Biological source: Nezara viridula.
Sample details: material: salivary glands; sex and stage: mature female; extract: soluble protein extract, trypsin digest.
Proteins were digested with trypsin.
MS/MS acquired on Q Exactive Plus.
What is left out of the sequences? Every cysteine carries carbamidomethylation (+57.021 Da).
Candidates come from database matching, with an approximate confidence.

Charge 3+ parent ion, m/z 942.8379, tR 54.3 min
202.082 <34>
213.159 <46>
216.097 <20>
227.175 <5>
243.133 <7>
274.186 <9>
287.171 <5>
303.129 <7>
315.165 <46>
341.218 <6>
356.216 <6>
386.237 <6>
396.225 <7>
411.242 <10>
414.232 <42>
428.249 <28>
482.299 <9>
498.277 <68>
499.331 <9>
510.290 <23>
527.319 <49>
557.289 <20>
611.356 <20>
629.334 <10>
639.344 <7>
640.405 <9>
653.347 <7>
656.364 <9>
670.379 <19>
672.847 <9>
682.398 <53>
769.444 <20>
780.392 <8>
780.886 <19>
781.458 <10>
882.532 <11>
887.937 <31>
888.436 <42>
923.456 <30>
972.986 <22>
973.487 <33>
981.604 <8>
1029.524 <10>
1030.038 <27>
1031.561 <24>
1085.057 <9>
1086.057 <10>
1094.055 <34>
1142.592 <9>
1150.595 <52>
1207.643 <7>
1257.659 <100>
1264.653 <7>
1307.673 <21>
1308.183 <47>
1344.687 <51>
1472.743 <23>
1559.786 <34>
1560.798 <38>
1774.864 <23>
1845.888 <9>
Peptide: LVSNIIEIVASQSQSPESYVAISHVR
ID confidence: near certain
Error: -0.2 ppm | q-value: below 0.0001 | Protein match: LEM domain-containing protein (NEZAVI_LOCUS1404, A0A9P0E5D8) | Residues: 519-544 | Taxon: Nezara viridula | Order not shown by the fragments: L1-V2, S3-N4, S11-Q12, P16-E17, S18-Y19, V25-R26
Identified fragments:
y2 274.186
y3 411.242
y4 498.277
y5 611.356
y6 682.398
y7 781.458
y9 1031.561
y11 1257.659
y11++ 629.334
y12 1344.687
y12++ 672.847
y13 1472.743
y14 1559.786
y14++ 780.392
y16 1774.864
y16++ 887.937
y17 1845.888
y17++ 923.456
y18++ 972.986
y19++ 1029.524
y20++ 1094.055
y21++ 1150.595
y24++ 1307.673
b2 213.159
b4 414.232
b5 527.319
b6 640.405
b7 769.444
b8 882.532
b9 981.604
y10-H2O 1142.592
y20-H2O++ 1085.057
b4-H2O 396.225
b5-NH3 510.290
a4 386.237
internal-SN 202.082
internal-SQ 216.097
internal-II 227.175
internal-IE 243.133
internal-SQS 303.129
internal-SNI 315.165
internal-NII 341.218
internal-IIE 356.216
internal-SNII 428.249
y16++ M+1 888.436
y18++ M+1 973.487
y24++ M+1 1308.183
y14 M+1 1560.798